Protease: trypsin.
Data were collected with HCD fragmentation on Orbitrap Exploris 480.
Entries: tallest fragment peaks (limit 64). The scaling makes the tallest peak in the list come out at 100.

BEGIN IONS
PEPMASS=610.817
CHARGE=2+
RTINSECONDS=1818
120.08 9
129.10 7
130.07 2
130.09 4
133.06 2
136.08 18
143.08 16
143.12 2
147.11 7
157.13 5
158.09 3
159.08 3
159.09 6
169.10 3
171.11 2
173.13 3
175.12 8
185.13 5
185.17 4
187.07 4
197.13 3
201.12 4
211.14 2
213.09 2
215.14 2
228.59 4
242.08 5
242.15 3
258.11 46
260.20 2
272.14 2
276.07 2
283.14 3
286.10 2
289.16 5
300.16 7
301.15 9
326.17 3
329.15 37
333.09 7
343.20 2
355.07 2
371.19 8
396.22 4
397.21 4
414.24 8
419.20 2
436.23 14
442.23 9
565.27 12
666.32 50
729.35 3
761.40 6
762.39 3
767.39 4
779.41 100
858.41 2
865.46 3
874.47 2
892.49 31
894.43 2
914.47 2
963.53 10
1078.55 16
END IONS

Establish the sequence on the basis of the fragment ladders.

For the precursor at m/z 610.817 in charge state 2+, the neutral mass is 1219.619 Da.

y series, reading in from the C-terminus, initial value water plus a proton (19.018):
y1 175.12: +156.10 = R
y ion 289.16: +114.04 = a mass that would fit N, or G + G
y ion 436.23: +147.07 = F
y ion 565.27: +129.04 = E
y ion 666.32: +101.05 = T
y ion 779.41: +113.09 = L/I
y ion 892.49: +113.08 = L/I
y ion 963.53: +71.04 = A
y ion 1078.55: +115.02 = D
MH+ exceeds the last y ion by 142.08, corresponding to a mass that would fit A + A

b series, N-terminal residue first, counted from a proton (1.007):
b2 143.08: +142.07 = a mass that would fit A + A
b3 258.11: +115.03 = D
b4 329.15: +71.04 = A
b5 442.23: +113.08 = L/I

Together the steps give <142.07>DALLTEF<114.04>R, with each open stretch written as its mass. L stands for leucine or isoleucine, which have the same mass.

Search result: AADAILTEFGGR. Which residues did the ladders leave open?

142.07: AA, 142.074 by calculation
114.04: GG, 114.043 by calculation
Peptide mass: 1219.620 Da (calculated).

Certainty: firm
Assigned peaks:
y7: 779.41
y6: 666.32
b3: 258.11
b4: 329.15
y8: 892.49
b2: 143.08
y10: 1078.55
y4: 436.23
y5: 565.27
y9: 963.53
b5: 442.23
a4: 301.15
imm(F): 120.08
a5: 414.24
y1: 175.12
int(ADAI): 371.19
int(DAI): 300.16
y7-H2O: 761.40
y3: 289.16
int(AI): 185.13
int(AI-CO): 157.13
int(AD): 187.07
b8-H2O: 767.39
y7-NH3: 762.39
int(AD-CO): 159.08
y1-NH3: 158.09
int(LT-H2O): 197.13
y4-NH3: 419.20
b9-H2O: 914.47
y3-NH3: 272.14
int(LT): 215.14